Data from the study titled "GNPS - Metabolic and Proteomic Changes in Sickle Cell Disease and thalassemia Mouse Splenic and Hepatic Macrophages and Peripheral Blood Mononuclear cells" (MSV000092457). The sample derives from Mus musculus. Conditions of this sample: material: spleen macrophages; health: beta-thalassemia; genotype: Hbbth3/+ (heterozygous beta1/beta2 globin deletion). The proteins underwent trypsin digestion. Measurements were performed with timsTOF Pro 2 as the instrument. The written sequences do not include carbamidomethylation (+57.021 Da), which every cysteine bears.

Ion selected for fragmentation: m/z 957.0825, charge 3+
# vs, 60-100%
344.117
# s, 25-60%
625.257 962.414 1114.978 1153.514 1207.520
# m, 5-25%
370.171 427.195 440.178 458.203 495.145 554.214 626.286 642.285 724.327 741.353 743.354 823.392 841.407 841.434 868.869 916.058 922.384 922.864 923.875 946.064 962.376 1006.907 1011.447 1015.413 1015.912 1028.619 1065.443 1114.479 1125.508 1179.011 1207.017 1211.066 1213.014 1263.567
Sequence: DNNLGGAVVWPLDM(+31.99)DDFSGSFCHQR
Chance of being right: 0.30
Other possibilities: DNNLGGAVVW(+31.99)PLDMDDFSGSFCHQR, 0.05
Precursor neutral mass: 2868.226 Da
Ions assigned under the best match: [(344.12, "b3"), (440.18, "b4-NH3"), (554.21, "b6-NH3"), (625.26, "b7-NH3"), (642.29, "b7"), (724.33, "b8-NH3"), (741.35, "b8"), (823.39, "b9-NH3"), (922.38, "y15++"), (1006.91, "y16-NH3++"), (1015.41, "y16++"), (1015.91, "y16++ isotope"), (1114.48, "y18++"), (1125.51, "y9"), (1207.02, "y21++"), (1263.57, "y22++")]